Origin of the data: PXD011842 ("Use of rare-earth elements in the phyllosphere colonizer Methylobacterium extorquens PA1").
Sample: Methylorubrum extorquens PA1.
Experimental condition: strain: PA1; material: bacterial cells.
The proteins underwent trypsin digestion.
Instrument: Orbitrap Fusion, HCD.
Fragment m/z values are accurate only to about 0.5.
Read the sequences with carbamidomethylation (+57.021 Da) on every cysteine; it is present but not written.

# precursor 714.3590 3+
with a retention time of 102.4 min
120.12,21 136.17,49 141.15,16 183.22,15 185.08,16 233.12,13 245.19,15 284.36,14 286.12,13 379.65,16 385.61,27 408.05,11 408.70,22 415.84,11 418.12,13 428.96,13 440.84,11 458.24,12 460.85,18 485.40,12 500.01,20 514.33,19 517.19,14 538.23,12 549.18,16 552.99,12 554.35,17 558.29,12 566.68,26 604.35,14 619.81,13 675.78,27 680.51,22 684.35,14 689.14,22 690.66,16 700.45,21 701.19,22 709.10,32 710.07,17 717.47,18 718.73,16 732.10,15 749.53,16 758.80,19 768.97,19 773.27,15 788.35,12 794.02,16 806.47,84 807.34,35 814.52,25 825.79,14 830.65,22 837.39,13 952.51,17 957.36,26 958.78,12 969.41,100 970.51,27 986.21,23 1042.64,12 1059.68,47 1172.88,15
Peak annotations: 549.18 (y4); 749.53 (y6 +AE); 806.47 (y7 +G); 969.41 (y8 +Y); 485.40 (y8 2+); 717.47 (b7); 830.65 (b8 +I); 1059.68 (b10 +ND); 1172.88 (b11 +I); 952.51 (y8-NH3); 183.22 (b2-H2O); 700.45 (b7-NH3); 120.12 (F immonium); 136.17 (Y immonium); 807.34 (y7 M+1); 970.51 (y8 M+1)
Matches: {"VTALNAFINDIYGAEECIK": "99%"}
Modified residues: only the fixed ones
Chemical formula: C95H149N23O31S
Explained intensity: 39%
Backbone bonds with an ion: 7 of 18
From protein: Circularly permuted type 2 ATP-grasp protein (BK022_10335, A0A1S1P613)
Organism: Methylorubrum extorquens